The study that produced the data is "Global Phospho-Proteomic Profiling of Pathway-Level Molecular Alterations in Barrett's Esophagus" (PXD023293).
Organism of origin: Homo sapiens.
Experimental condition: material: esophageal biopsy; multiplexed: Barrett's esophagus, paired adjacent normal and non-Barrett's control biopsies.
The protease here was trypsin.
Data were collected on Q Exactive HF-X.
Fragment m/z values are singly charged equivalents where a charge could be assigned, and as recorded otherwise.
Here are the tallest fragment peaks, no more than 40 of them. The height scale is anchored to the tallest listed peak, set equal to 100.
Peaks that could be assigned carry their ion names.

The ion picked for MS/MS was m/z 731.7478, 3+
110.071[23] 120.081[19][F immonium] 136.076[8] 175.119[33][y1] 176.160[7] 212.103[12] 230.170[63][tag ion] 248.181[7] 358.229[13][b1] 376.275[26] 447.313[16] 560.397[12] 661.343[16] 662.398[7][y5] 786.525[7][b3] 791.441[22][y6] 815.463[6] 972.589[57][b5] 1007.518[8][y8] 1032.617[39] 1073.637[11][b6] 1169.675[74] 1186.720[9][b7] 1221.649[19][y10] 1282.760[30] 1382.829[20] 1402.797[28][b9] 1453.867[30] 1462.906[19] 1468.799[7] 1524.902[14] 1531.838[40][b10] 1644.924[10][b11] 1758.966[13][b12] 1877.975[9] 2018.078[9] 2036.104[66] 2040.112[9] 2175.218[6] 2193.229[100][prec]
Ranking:
  [TMT6plex]-QAK[TMT6plex]ADTLTDEINFLR [confident, 99%]
Mods: a TMT 6/10/11-plex tag on the N-terminus and a TMT 6/10/11-plex tag on K3
Calculated monoisotopic mass: 2192.2207 Da
Precursor error: +0.4 ppm
Bond coverage: 10 of 14
Measured neutral mass: 2192.222 Da
Residues the ladder does not order: A2-K3, A4-D5, T8-D9, F13-L14